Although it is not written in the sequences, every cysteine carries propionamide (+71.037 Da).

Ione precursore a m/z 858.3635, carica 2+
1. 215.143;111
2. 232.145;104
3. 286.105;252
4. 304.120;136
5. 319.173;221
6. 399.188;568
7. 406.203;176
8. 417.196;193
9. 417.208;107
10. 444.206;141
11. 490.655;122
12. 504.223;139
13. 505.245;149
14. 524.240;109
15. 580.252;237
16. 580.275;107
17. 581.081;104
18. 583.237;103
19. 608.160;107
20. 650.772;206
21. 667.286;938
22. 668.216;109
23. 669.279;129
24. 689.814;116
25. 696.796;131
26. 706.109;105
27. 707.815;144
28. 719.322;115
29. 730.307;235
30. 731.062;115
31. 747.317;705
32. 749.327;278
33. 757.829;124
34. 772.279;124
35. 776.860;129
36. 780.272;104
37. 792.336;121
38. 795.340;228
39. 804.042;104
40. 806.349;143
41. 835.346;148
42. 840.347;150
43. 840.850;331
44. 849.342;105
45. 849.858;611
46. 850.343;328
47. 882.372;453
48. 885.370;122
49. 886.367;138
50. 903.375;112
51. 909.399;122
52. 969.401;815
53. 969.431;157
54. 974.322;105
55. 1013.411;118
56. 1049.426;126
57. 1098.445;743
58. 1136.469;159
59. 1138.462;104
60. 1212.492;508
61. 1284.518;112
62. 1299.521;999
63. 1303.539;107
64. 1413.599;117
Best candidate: DSTISNESSQSCSSGR (very strong, 99%)
Modifications: only the fixed ones | Chemical formula: C63H106N22O32S | Precursor mass error: +3.5 ppm | Share of listed intensity explained: 62% | Neutral mass: 1714.712 Da
Explained peaks: 232.145 [y2 +GR]; 319.173 [y3 +S]; 406.203 [y4 +S]; 580.252 [y5 +C]; 667.286 [y6 +S]; 795.340 [y7 +Q]; 882.372 [y8 +S]; 969.401 [y9 +S]; 1098.445 [y10 +E]; 1212.492 [y11 +N]; 1299.521 [y12 +S]; 304.120 [b3 +DST]; 417.196 [b4 +I]; 504.223 [b5 +S]; 747.317 [b7 +NE]; 1049.426 [b10 +SSQ]; 1136.469 [b11 +S]; 792.336 [y15-NH3(2+)]; 286.105 [b3-H2O]; 399.188 [b4-H2O]; 903.375 [b9-H2O]; 719.322 [a7]; 849.342 [p-H2O(2+)]; 849.858 [p-NH3(2+)]; 444.206 [internal-ISNE]

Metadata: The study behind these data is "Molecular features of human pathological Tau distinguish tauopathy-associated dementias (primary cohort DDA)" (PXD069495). Material from Homo sapiens was analysed. Experimental condition: material: cerebral cortex; clinical group: chronic traumatic encephalopathy; extract: sarkosyl-insoluble fraction. Proteins were digested with trypsin. Data acquired on timsTOF Pro.